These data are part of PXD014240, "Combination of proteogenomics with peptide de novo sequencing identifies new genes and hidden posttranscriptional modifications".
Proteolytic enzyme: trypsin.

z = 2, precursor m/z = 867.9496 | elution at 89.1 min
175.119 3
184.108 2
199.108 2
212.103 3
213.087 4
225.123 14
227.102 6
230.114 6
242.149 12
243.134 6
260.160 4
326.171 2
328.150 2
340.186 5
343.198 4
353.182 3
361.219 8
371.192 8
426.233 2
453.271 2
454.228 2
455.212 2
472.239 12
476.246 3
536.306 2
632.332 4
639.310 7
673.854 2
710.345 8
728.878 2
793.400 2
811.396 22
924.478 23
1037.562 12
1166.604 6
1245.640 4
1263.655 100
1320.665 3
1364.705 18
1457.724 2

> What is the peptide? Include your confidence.
(+42.01)-SLQTPEILTAYDSVR (confidence 99%)

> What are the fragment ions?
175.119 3 y1
184.108 2 none
199.108 2 internal TP
212.103 3 internal QT-H2O
213.087 4 none
225.123 14 b2-H2O
227.102 6 internal PE
230.114 6 internal QT
242.149 12 internal LQ
243.134 6 b2
260.160 4 none
326.171 2 none
328.150 2 internal TPE
340.186 5 internal PEI
343.198 4 a3
353.182 3 b3-H2O
361.219 8 y3
371.192 8 b3
426.233 2 none
453.271 2 internal PEIL
454.228 2 b4-H2O
455.212 2 b4-NH3
472.239 12 b4
476.246 3 y4
536.306 2 none
632.332 4 y11++
639.310 7 y5
673.854 2 y12-H2O++
710.345 8 y6
728.878 2 none
793.400 2 b7-H2O
811.396 22 y7
924.478 23 y8
1037.562 12 y9
1166.604 6 y10
1245.640 4 y11-H2O
1263.655 100 y11
1320.665 3 none
1364.705 18 y12
1457.724 2 none

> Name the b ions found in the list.
b2, b3 and b4.

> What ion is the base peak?
m/z: 1263.655 | Ion: y11 | Description: the last 11 residues (PEILTAYDSVR), charge 1+

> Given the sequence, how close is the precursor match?
Computed m/z 867.9491, giving +0.6 ppm error.

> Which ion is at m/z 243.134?
m/z 243.134 = b2; the first 2 residues (SL), charge 1+.